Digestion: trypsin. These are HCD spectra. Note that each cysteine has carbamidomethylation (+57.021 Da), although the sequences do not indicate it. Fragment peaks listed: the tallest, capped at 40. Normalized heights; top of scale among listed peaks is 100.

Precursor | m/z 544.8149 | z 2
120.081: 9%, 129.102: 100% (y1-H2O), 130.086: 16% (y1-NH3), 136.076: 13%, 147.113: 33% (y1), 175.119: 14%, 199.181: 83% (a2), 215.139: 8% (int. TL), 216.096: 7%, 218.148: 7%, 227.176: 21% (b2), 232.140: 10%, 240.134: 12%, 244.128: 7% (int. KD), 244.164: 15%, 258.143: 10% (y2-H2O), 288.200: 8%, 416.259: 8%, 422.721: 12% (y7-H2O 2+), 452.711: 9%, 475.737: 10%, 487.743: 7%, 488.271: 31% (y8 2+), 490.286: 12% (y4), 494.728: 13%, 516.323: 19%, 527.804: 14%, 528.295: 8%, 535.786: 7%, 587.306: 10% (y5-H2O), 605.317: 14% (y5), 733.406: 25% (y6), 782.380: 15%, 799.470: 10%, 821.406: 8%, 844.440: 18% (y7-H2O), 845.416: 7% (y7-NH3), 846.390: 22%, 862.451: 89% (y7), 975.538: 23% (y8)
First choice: IIEKDTLEK (99%)
Modifications: none; Chemical formula: C48H85N11O17; Calculated mass: 1087.6125 Da; Precursor mass error: +2.5 ppm; Termini: one end was not made by the enzyme